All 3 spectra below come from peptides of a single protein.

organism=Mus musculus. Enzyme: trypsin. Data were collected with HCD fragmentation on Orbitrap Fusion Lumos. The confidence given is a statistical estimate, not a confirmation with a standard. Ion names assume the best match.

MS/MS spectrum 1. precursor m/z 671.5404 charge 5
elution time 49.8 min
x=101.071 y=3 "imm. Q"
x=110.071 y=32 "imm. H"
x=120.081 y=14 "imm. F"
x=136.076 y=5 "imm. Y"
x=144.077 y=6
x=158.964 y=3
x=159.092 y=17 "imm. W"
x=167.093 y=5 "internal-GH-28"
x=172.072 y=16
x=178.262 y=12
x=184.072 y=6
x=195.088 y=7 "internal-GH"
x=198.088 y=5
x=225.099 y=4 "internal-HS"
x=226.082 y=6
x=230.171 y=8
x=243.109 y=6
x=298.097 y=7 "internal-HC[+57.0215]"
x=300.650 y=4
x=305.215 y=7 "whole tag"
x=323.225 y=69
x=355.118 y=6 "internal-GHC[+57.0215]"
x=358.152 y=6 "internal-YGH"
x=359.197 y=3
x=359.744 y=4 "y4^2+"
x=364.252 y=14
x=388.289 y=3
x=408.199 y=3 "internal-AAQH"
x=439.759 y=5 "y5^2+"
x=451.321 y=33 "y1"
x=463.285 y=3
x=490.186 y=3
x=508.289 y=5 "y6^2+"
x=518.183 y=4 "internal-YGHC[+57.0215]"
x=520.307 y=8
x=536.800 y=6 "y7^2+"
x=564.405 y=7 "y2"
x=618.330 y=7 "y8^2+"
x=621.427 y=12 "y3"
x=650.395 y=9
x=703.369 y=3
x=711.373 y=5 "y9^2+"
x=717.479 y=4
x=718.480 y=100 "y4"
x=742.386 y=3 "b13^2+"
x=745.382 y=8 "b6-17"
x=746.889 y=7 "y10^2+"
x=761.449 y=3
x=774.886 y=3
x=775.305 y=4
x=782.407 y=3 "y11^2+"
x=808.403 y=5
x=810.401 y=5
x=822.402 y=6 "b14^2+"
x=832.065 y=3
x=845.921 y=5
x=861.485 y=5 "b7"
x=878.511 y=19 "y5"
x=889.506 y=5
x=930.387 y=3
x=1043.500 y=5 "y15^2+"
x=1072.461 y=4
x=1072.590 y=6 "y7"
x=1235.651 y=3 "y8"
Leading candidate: [+304.2071]-NGASAGVAAQHSQC[+57.0215]FAAWYGHC[+57.0215]PGLK[+304.2071]
Assignment confidence: very high, 99%

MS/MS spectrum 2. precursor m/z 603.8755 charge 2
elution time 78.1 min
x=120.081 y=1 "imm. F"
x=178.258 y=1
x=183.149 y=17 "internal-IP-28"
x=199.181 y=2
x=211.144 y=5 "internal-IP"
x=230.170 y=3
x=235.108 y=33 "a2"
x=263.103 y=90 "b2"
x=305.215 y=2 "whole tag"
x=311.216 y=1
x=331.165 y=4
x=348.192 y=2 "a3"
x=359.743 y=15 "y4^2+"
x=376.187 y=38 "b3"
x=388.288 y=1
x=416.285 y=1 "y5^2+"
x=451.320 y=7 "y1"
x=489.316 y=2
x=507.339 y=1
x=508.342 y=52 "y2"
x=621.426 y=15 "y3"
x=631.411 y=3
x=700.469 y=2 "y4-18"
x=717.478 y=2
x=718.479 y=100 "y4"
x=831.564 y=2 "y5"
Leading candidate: DFLIPIGK[+304.2071]
Assignment confidence: very high, 99%

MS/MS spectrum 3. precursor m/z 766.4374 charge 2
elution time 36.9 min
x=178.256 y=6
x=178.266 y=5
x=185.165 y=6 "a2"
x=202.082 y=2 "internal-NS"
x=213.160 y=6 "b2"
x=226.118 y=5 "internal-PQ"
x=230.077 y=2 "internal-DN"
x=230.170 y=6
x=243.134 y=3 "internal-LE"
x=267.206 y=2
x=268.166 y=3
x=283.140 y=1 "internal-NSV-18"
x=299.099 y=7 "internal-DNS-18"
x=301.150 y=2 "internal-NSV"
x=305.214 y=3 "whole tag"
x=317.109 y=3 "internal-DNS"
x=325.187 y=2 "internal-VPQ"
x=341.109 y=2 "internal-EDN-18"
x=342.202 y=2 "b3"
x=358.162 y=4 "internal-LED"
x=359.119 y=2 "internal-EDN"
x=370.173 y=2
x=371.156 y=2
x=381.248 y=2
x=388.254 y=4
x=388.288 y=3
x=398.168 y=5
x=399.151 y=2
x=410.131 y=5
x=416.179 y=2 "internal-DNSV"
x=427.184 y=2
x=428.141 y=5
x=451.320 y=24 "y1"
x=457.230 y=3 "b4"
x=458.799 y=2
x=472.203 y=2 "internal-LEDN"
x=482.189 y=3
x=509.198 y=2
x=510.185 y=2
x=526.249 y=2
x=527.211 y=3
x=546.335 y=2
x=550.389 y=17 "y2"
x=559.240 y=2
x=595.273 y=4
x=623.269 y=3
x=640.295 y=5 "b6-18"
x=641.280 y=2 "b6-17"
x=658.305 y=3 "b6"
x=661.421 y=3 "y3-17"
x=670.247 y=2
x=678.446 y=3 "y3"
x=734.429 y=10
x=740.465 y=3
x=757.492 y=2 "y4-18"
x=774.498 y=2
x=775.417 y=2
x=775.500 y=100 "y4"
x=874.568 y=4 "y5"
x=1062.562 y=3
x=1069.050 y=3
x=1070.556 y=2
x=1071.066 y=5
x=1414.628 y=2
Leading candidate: VLEDNSVPQVK[+304.2071]
Assignment confidence: very high, 99%

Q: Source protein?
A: Pyruvate dehydrogenase E1 component subunit beta, mitochondrial (Pdhb, Q9D051).

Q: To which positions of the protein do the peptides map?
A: NGASAGVAAQHSQCFAAWYGHCPGLK (148-173), DFLIPIGK (220-227), VLEDNSVPQVK (337-347).

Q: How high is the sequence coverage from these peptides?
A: That is 45 of 359 residues, so 13%.